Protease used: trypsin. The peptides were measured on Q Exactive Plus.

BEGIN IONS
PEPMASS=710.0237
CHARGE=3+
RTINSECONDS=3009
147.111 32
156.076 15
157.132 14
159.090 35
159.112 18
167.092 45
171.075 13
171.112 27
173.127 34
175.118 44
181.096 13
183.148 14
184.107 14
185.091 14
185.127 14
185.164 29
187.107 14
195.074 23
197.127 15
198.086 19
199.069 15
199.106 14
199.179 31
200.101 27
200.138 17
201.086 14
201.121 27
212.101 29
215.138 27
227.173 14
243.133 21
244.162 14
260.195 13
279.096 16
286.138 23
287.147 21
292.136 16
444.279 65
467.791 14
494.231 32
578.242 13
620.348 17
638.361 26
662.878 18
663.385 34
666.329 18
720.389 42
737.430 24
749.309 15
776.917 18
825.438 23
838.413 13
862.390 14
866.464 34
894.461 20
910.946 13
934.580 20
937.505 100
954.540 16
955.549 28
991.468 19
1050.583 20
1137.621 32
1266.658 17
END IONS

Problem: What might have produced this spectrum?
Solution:
  NPTTYDGLESIAEVH[+57.0215]PSIK 90%

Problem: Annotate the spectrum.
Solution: y1+ +K = 147.11 | y2+ +I = 260.20 | y4+ +PS = 444.28 | y5+ +H[+57.0215] = 638.36 | y6+ +V = 737.43 | y7+ +E = 866.46 | y8+ +A = 937.51 | y9+ +I = 1050.58 | y10+ +S = 1137.62 | y11+ +E = 1266.66 | b2+ +NP = 212.10 | b7+ = 749.31 | b8+ +L = 862.39 | b18++ = 991.47 | y5-H2O+ = 620.35 | y6-NH3+ = 720.39 | b2-NH3+ = 195.07 | a2+ = 184.11 | internal DGL = 286.14 | internal AEVH[+57.0215] = 494.23 | internal PTTYD = 578.24

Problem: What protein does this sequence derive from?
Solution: Photosystem II extrinsic protein V (psbV, A0T0C6), residues 104 to 122.

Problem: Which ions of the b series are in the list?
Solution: b2, b7, b8 and b18.

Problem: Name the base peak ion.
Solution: At m/z 937.505: y8+, corresponding to the last 8 residues (AEVHPSIK), charge 1+.